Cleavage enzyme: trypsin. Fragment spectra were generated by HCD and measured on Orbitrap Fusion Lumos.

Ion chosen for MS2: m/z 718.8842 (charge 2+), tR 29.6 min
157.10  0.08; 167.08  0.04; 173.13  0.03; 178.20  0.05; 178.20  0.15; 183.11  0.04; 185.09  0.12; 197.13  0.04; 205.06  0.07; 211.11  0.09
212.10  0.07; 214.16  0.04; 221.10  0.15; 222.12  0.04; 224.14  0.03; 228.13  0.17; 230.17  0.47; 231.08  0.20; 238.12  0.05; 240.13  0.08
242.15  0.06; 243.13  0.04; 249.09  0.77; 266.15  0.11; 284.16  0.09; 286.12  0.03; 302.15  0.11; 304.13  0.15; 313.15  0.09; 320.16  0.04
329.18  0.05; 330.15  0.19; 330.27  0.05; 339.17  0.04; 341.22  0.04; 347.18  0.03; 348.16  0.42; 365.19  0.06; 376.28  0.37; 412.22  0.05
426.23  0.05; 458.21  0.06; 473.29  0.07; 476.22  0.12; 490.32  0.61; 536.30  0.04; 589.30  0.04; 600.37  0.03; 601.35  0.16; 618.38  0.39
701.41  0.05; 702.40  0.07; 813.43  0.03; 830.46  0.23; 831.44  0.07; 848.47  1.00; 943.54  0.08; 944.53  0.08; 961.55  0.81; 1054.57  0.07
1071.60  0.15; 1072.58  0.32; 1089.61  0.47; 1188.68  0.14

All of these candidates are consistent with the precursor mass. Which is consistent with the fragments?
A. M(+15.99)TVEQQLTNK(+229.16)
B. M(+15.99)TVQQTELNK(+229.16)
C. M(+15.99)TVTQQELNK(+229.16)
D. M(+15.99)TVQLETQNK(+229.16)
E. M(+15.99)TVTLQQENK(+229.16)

Candidate D.

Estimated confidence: almost certain
Assigned peaks: 185.09 b2-CH4SO | 214.16 int(QL-CO) | 221.10 a2 | 228.13 int(VQ) | 230.17 cleaved tag | 231.08 b2-H2O | 242.15 int(QL) | 243.13 int(LE) | 249.09 b2 | 284.16 b3-CH4SO | 320.16 a3 | 329.18 int(TVQ) | 330.15 b3-H2O | 341.22 int(VQL) | 348.16 b3 | 376.28 y1 | 412.22 b4-CH4SO | 458.21 b4-H2O | 473.29 y2-NH3 | 476.22 b4 | 490.32 y2 | 536.30 y7-H2O^2 | 589.30 b5 | 600.37 y3-H2O | 601.35 y3-NH3 | 618.38 y3 | 701.41 y4-H2O | 702.40 y4-NH3 | 830.46 y5-H2O | 831.44 y5-NH3 | 848.47 y5 | 943.54 y6-H2O | 944.53 y6-NH3 | 961.55 y6 | 1071.60 y7-H2O | 1072.58 y7-NH3 | 1089.61 y7 | 1188.68 y8